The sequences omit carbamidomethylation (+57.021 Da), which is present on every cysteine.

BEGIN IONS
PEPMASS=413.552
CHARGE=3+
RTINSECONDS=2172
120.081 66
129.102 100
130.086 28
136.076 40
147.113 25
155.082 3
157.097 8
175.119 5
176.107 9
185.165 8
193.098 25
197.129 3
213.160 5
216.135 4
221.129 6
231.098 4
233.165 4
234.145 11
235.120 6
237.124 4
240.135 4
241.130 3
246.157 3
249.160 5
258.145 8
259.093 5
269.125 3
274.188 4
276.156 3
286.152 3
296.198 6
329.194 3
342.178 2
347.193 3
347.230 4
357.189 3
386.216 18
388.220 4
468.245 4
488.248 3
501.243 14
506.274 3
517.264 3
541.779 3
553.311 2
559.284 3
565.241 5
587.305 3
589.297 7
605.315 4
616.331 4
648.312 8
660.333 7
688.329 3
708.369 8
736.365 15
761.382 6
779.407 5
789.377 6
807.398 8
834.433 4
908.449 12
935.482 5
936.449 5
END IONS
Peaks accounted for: 147.113 = y1, 276.156 = y2, 347.193 = y3, 834.433 = y7, 935.482 = y8, 468.245 = y8²⁺, 541.779 = y9²⁺, 157.097 = b2, 130.086 = y1-NH3, 258.145 = y2-H2O, 286.152 = b3-H2O, 488.248 = b5-H2O, 129.102 = a2, 231.098 = int TE, 506.274 = int FTTR, 120.081 = Imm-F
Assignment: GVFTTRTEAEK (0.99)
Mods: none
Elemental formula: C53H87N15O19
Calculated mass: 1237.6303 Da
Bond coverage: 6 of 10
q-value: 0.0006
Organism: Fusobacterium nucleatum
Order not shown by the fragments: G1-V2, T5-E8

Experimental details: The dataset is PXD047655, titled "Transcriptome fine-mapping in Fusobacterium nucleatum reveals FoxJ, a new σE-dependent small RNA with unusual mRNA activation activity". Sample source (organism): Fusobacterium nucleatum subsp. nucleatum ATCC 23726. Experimental condition: strain: ATCC 23726; material: cells; genome: NZ_CP028109.1. Enzyme: trypsin. Recorded with HCD fragmentation (instrument: Orbitrap Fusion).